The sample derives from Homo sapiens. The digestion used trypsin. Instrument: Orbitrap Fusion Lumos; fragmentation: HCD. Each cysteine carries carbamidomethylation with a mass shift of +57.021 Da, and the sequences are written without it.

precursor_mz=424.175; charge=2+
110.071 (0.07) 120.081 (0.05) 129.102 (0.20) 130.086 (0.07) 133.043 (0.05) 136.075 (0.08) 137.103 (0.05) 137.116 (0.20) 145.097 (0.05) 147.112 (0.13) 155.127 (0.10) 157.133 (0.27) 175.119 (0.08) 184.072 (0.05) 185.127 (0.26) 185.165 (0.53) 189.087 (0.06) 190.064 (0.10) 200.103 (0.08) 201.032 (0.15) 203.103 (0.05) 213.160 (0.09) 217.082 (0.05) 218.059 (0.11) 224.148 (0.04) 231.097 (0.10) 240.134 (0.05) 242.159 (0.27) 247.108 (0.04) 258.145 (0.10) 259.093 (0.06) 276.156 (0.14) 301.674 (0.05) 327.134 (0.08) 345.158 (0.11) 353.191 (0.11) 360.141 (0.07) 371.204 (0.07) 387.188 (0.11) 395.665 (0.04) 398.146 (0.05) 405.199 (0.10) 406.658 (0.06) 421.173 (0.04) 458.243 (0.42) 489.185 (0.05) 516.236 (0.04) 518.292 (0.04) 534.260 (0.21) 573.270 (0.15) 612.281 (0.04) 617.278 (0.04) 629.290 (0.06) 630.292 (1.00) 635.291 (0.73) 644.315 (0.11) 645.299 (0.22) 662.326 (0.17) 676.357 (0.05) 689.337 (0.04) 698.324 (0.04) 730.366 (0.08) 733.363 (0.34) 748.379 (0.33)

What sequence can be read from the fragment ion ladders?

The precursor, m/z 424.175 with charge state 2+, has neutral mass 846.335 Da.

From a start of water plus a proton (19.018), the y ions read from the C-terminal end:
y1 185.127: +166.109 = R(+10.01)
y2 345.158: +160.031 = C(+57.02)
y3 458.243: +113.085 = L/I
y4 573.270: +115.027 = D
y5 630.292: +57.022 = G
Remainder from the last y ion to MH+: 217.05 = maybe C(+57.02) + G; order not shown

Result: [gap 217.05]GDLCR[+10.0083], incomplete where a mass is shown. Any L could be I.

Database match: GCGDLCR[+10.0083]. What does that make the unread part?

217.05: GC[+57.0215], 217.052 by calculation
The peptide's calculated mass is 846.335 Da.

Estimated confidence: 99%
Labelled peaks: 185.127 y_1; 345.158 y_2; 458.243 y_3; 573.270 y_4; 630.292 y_5; 395.665 y_6++; 218.059 b_2; 612.281 y_5-H2O; 190.064 a_2; 133.043 immonium C(cam)